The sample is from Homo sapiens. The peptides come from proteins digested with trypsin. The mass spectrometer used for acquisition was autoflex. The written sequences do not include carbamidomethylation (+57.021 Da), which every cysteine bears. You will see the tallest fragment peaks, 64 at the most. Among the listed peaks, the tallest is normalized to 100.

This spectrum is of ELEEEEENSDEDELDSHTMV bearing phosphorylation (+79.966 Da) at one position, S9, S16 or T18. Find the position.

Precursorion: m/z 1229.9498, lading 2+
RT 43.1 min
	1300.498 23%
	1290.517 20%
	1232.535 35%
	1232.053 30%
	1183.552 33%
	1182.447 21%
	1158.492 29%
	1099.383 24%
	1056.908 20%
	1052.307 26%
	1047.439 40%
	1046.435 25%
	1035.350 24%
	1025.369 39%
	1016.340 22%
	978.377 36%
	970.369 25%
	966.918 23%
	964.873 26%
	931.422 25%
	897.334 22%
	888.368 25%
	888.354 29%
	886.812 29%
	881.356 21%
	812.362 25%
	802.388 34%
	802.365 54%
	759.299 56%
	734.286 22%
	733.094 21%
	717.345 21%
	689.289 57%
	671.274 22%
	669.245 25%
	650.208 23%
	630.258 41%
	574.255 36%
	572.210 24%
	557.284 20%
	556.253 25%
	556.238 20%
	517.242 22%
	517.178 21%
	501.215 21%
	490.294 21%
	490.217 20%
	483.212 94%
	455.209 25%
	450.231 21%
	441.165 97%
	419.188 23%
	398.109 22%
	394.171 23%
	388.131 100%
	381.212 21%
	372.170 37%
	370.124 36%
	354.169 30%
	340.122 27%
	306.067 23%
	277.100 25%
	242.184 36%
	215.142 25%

Placement on S9 fits y5 at 574.255, y6 at 689.289 and y7 at 802.365; placement on S16 does not. y5 at 574.255, y6 at 689.289 and y7 at 802.365 will fit S9 but will not fit T18. The position is S9, as in ELEEEEENS(ph)DEDELDSHTMV.

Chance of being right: 0.99
Fragment ions: [(215.142, "a2"), (340.122, "int. DSH"), (354.169, "b3-H2O"), (370.124, "int. EEE-H2O"), (372.170, "b3"), (388.131, "int. EEE"), (483.212, "b4-H2O"), (501.215, "b4"), (517.178, "int. EEEE"), (556.253, "y5-H2O"), (574.255, "y5"), (630.258, "b5"), (671.274, "y6-H2O"), (689.289, "y6"), (759.299, "b6"), (802.365, "y7"), (888.354, "b7"), (931.422, "y8"), (1035.350, "y17-H2O^2"), (1046.435, "y9"), (1056.908, "b18-H3PO4^2"), (1290.517, "y11")]